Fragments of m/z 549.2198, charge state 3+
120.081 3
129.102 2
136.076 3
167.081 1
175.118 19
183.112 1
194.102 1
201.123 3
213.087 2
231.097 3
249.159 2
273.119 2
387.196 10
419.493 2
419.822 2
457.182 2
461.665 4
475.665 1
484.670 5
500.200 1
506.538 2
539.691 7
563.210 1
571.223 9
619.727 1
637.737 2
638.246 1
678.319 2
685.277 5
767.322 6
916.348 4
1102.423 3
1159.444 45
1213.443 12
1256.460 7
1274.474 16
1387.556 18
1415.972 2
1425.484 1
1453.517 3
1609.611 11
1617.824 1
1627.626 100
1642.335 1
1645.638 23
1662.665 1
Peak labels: 175.118 y1 +R; 387.196 y3 +PD; 194.102 y3 2+; 678.319 y5 +QY; 916.348 y7 +AE(+37.95); 1102.423 y8 +W; 1159.444 y9 +G; 1274.474 y10 +D; 637.737 y10 2+; 1387.556 y11 +L; 273.119 y2-NH3; 571.223 y9-H2O 2+; 1256.460 y10-H2O; 685.277 y11-H2O 2+; 1453.517 b12-H2O; 231.097 a2; 1645.638 p; 213.087 int(PD); 136.076 imm(Y)
ID: EELDGWAEQYPDR with a calcium ion in place of two protons (+37.947 Da) (unlocalised)
Estimated confidence: 90%
Next best: nothing close
Measured neutral mass: 1644.638 Da

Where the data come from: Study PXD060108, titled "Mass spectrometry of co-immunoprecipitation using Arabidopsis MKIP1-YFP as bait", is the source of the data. The biological material was derived from Arabidopsis thaliana. Recorded for this sample: strain: Col-0; extract: anti-YFP co-immunoprecipitate. Protease for the digest: trypsin. Data were collected on Q Exactive. Peaks come from MaxQuant's processed lists, in which most multiply charged fragments are given as 1+.